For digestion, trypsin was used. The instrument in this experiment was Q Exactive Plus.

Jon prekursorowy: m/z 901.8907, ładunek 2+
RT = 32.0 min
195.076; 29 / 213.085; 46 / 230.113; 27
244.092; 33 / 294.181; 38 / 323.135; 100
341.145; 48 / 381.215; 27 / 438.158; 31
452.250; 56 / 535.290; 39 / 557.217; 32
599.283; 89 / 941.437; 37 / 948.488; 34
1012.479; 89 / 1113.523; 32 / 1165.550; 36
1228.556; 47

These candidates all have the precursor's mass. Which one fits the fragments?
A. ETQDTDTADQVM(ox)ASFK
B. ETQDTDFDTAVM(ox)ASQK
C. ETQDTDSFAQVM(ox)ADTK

A, ETQDTDTADQVM(ox)ASFK. Count of matched b and y ions: 8 for A, 2 for B and 2 for C.

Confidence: almost certain
Annotation: 294.181 is y2 | 381.215 is y3 | 452.250 is y4 | 599.283 is y5 | 941.437 is y8 | 1012.479 is y9 | 1113.523 is y10 | 1228.556 is y11 | 535.290 is y5-64 | 213.085 is b2-18 | 341.145 is b3-18 | 557.217 is b5-18 | 230.113 is int TQ | 244.092 is int QD